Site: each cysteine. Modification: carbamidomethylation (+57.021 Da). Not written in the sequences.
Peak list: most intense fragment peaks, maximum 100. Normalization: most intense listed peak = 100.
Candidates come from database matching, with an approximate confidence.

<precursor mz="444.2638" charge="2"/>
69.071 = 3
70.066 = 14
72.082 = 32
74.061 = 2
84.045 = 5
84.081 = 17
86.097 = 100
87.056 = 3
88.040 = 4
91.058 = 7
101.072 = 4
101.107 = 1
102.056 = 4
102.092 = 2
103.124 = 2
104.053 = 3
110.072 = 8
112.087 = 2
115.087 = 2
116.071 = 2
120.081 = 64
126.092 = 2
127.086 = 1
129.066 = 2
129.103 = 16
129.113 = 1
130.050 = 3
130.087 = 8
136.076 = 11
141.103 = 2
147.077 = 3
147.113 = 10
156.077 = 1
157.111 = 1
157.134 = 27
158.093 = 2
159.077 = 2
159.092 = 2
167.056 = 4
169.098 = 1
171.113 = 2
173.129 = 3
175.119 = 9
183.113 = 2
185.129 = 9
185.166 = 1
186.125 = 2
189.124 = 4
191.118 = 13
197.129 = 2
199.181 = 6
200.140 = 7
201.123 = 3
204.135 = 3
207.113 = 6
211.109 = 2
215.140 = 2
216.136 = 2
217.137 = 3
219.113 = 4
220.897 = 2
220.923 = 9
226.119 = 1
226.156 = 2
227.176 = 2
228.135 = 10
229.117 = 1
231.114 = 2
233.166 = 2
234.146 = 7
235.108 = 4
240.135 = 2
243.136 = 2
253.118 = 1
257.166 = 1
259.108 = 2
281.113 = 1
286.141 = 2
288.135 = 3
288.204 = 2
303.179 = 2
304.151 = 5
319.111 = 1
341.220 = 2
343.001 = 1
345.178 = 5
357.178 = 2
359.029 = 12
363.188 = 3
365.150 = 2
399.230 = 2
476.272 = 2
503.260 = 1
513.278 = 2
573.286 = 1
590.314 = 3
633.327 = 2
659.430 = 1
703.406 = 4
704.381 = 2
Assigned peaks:
147.113: y(1)+ +K
234.146: y(2)+ +S
363.188: y(3)+ +E
476.272: y(4)+ +L
590.314: y(5)+ +N
703.406: y(6)+ +L
185.129: b(2)+ +AL
129.103: y(1)-H2O+
130.087: y(1)-NH3+
216.136: y(2)-H2O+
345.178: y(3)-H2O+
573.286: y(5)-NH3+
157.134: a(2)+
341.220: internal-LLN
357.178: internal-NLE
84.045: immonium E-H2O
84.081: immonium K-NH3
86.097: immonium L/I
87.056: immonium N
101.107: immonium K
102.056: immonium E
Candidates, best first:
  ALLNLESK (confident, 99%)
Formula: C39H70N10O13
Theoretical neutral mass: 886.5124 Da
Protein: Uncharacterized protein (PF3D7_1410700, Q8ILY8)
Residues the ladder does not order: A1-L2

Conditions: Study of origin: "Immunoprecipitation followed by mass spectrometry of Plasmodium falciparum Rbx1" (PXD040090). The sample material stems from Plasmodium falciparum 3D7. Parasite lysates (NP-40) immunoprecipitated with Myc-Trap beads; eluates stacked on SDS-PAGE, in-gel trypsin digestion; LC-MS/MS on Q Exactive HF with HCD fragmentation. Peptides were generated by digestion with trypsin. These are HCD spectra acquired on Q Exactive HF.